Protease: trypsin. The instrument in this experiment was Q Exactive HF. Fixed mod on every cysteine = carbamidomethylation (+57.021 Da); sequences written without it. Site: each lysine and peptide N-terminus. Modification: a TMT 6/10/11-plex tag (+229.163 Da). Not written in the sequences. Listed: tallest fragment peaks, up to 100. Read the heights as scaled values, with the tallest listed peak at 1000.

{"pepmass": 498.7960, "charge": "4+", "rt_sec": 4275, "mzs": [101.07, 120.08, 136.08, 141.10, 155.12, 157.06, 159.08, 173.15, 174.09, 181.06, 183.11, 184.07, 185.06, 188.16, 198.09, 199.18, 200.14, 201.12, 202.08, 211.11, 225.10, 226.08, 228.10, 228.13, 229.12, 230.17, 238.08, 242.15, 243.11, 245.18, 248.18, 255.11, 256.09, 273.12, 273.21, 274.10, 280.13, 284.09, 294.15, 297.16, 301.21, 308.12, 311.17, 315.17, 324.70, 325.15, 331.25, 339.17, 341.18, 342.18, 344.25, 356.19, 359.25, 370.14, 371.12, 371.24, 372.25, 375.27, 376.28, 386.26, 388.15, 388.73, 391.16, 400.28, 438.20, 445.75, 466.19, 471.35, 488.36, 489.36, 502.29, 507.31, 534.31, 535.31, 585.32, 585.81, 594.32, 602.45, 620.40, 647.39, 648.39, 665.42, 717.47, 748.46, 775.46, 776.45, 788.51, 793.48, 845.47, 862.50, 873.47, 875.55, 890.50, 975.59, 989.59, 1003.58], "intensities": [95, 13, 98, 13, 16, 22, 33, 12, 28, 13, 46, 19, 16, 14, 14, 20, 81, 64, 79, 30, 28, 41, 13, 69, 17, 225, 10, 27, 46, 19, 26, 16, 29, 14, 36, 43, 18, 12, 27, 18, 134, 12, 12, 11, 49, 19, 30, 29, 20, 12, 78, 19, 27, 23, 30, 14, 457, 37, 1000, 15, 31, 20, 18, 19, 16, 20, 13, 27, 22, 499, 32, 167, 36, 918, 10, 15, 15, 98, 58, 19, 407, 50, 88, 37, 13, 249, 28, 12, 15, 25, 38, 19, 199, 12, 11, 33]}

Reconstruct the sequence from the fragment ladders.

The precursor ion (m/z 498.7960, charge 4+) has a neutral mass of 1991.155 Da.

y series, C-terminal residue first, counted from water plus a proton (19.018):
y1 376.28: +357.26 = K(+229.16)
y2 489.36: +113.08 = L/I
y3 602.45: +113.09 = L/I
y4 717.47: +115.02 = D
y5 788.51: +71.04 = A
y6 875.55: +87.04 = S
y7 989.59: +114.04 = N
The gap from the last y ion to the whole peptide (MH+) is 1002.57, which corresponds to a gap (residues unknown)

Here is the b series, read from the N-terminus and starting from a proton (1.007):
b1 301.21: +300.20 = A with the terminal +229.16
b2 372.25: +71.04 = A
b3 535.31: +163.06 = Y
b4 648.39: +113.08 = L/I
b5 776.45: +128.06 = Q
b6 890.50: +114.05 = N
b7 1003.58: +113.08 = L/I

The spectrum matches AAYLQNLNSADLLK, whose calculated mass is 1991.146 Da. Caveat: nothing in these steps tells L from I.

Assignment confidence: firm, 99%
Peaks accounted for: 376.28 is y1; 535.31 is b3; 489.36 is y2; 372.25 is b2; 648.39 is b4; 776.45 is b5; 230.17 is tag ion; 890.50 is b6; 507.31 is a3; 301.21 is b1; 136.08 is Y immonium; 602.45 is y3; 101.07 is Q immonium; 717.47 is y4; 200.14 is internal NL-CO; 202.08 is internal NS; 344.25 is a2; 228.13 is internal NL; 201.12 is internal DL-CO; 620.40 is a4; 243.11 is internal QN; 274.10 is internal SAD; 873.47 is b6-NH3; 748.46 is a5; 273.21 is a1; 159.08 is internal SA; 1003.58 is b7; 388.15 is internal NSAD; 256.09 is internal SAD-H2O; 174.09 is internal NS-CO; 788.51 is y5; 359.25 is y1-NH3; 242.15 is internal LQ; 471.35 is y2-H2O; 862.50 is a6; 875.55 is y6; 184.07 is internal NS-H2O; 356.19 is internal LQN; 245.18 is y2^2; 297.16 is internal LNS-H2O; 229.12 is internal DL; 255.11 is internal NSA-H2O; 273.12 is internal NSA; 342.18 is internal NLN; 315.17 is internal LNS; 989.59 is y7